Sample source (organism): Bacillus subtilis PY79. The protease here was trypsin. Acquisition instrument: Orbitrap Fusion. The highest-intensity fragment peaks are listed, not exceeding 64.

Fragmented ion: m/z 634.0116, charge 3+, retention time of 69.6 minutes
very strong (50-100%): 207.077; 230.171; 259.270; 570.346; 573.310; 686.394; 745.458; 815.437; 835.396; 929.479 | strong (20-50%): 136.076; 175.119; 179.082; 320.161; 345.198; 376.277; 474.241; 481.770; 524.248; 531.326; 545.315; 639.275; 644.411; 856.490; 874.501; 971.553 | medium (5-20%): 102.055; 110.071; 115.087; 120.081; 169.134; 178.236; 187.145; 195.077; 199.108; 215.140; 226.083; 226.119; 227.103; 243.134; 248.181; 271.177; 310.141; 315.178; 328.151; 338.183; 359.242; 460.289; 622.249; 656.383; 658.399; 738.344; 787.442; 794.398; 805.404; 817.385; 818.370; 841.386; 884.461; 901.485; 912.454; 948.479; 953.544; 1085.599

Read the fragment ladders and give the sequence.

In neutral form, the 3+ precursor at m/z 634.0116 has a mass of 1899.013 Da.

Reading the y ions from the C-terminus, with water plus a proton (19.018) as the start:
y1 175.119: +156.101 = R
y3 359.242: +184.123 = possibly A + L/I
y4 460.289: +101.047 = T
y5 531.326: +71.037 = A
y6 644.411: +113.085 = L/I
y7 745.458: +101.047 = T
y8 874.501: +129.043 = E
y9 971.553: +97.052 = P
y10 1085.599: +114.046 = N
From the last y ion up to MH+: 814.42 = a gap, not read here

In the b series, reading runs from the N-terminus and begins at a proton (1.007):
b1 345.198: +344.191 = perhaps D, after taking off the terminal +229.16
b2 474.241: +129.043 = E
b3 573.310: +99.069 = V
b4 686.394: +113.084 = L/I
b5 815.437: +129.043 = E
b6 929.479: +114.042 = N

Combined: <344.191>EVLENPETLAT<184.123>R. These steps give only the mass of each gap. Read L as L or I.

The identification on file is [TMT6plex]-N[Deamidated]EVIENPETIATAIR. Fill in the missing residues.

Gap 344.191 -> [TMT6plex]-N[Deamidated] (344.190)
Gap 184.123 -> AI (184.121)
Peptide mass: 1899.015 Da (calculated).

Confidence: 0.99
Annotated peaks: y1 = 175.119, y3 = 359.242, y4 = 460.289, y5 = 531.326, y6 = 644.411, y7 = 745.458, y8 = 874.501, y9 = 971.553, y10 = 1085.599, b1 = 345.198, b2 = 474.241, b3 = 573.310, b4 = 686.394, b5 = 815.437, b6 = 929.479, y2-NH3 = 271.177, y8-H2O = 856.490, y9-H2O = 953.544, b6-NH3 = 912.454, a3 = 545.315, a4 = 658.399, a5 = 787.442, a6 = 901.485, int. TI-CO = 187.145, int. PE-CO = 199.108, int. TI = 215.140, int. PE = 227.103, int. IE = 243.134, int. PET-H2O = 310.141, int. PET = 328.151, immonium E = 102.055, tag ion = 230.171